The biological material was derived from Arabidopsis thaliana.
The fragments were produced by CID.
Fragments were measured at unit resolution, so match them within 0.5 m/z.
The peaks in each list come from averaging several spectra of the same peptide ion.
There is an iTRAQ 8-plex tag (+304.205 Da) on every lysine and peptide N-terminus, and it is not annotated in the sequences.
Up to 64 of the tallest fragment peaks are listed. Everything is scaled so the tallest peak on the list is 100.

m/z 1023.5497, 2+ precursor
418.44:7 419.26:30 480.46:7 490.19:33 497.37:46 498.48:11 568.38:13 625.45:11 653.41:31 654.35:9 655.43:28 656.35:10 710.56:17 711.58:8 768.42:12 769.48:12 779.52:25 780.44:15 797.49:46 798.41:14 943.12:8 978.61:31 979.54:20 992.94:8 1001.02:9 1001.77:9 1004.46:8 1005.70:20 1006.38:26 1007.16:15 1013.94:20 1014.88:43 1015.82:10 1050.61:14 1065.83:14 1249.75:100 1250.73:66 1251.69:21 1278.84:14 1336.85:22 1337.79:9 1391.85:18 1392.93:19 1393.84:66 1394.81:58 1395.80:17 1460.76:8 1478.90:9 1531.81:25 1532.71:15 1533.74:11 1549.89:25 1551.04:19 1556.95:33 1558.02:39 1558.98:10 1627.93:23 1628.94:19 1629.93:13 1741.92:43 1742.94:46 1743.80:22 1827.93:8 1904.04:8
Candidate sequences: {"NAYGSPSSPLLSAPPQR": "confident"}
Mods: only the fixed ones
Elemental formula: C83[13C]7H144N25[15N]O28
Intensity explained: 72%
Backbone bonds with an ion: 10 of 16
From protein: Thylakoid lumenal protein TL20.3, chloroplastic (TL20.3, Q8H1Q1)
Peak annotations: [(419.26, "b1"), (480.46, "y4-NH3"), (490.19, "y9++ or b2"), (497.37, "y4"), (498.48, "y4 13C"), (568.38, "y5"), (625.45, "a3"), (653.41, "b3"), (654.35, "b3 13C"), (655.43, "y6"), (656.35, "y6 13C"), (710.56, "b4"), (711.58, "b4 13C"), (768.42, "y7"), (779.52, "b5-H2O"), (797.49, "b5"), (798.41, "b5 13C"), (978.61, "y9"), (979.54, "y9 13C"), (1014.88, "parent-H2O++"), (1050.61, "b8-H2O"), (1249.75, "y12"), (1250.73, "y12 13C"), (1278.84, "b10"), (1336.85, "y13"), (1337.79, "y13 13C"), (1391.85, "b11"), (1392.93, "b11 13C"), (1393.84, "y14"), (1394.81, "y14 13C"), (1460.76, "b12-H2O"), (1478.90, "b12"), (1531.81, "b13-H2O"), (1532.71, "b13-H2O 13C"), (1549.89, "b13"), (1551.04, "b13 13C"), (1556.95, "y15"), (1558.02, "y15 13C"), (1627.93, "y16")]